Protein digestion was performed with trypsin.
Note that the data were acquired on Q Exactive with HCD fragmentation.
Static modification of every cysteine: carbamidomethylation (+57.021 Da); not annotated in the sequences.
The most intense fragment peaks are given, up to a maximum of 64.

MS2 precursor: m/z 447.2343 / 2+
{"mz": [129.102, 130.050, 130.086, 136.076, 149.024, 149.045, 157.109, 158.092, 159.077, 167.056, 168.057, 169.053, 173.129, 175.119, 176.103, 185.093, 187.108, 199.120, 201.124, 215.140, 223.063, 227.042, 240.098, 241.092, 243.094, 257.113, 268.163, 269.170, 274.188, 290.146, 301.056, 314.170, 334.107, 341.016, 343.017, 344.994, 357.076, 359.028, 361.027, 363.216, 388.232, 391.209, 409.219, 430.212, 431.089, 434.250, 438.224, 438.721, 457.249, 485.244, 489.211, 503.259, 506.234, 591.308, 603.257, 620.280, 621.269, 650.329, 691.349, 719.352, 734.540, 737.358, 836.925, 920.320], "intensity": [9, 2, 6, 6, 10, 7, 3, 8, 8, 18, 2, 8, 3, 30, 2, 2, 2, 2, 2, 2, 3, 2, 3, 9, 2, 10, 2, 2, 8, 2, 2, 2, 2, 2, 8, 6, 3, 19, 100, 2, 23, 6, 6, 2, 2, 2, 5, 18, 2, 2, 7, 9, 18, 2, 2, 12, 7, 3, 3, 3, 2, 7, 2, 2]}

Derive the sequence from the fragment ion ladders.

A precursor at m/z 447.2343 with charge 2+ means a neutral mass of 892.454 Da.

With water plus a proton (19.018) as the starting point, the y ladder from the C-terminus reads:
y1 175.119: +156.101 = R
y2 274.188: +99.069 = V
y3 388.232: +114.044 = N
y4 503.259: +115.027 = D
y5 650.329: +147.070 = F
y6 737.358: +87.029 = S
From the last y ion to the whole peptide (MH+): 156.10 = R

b ladder as read from the N-terminus, with a proton (1.007) as the base:
b? 391.209: +390.202 = a gap that this step does not resolve
b? 506.234: +115.025 = D
b? 620.280: +114.046 = N
b? 719.352: +99.072 = V
What is left from the last b ion to MH+ less water: 156.10 = R

This spectrum was matched to RSFDNVR, which has a computed mass of 892.452 Da.

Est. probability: 0.99
Peak labels: 157.109 [y1-H2O], 158.092 [y1-NH3], 175.119 [y1], 274.188 [y2], 363.216 [a3], 388.232 [y3], 391.209 [b3], 438.224 [p-H2O++], 438.721 [p-NH3++], 485.244 [y4-H2O], 489.211 [b4-NH3], 503.259 [y4], 506.234 [b4], 603.257 [b5-NH3], 620.280 [b5], 650.329 [y5], 691.349 [a6], 719.352 [b6], 737.358 [y6]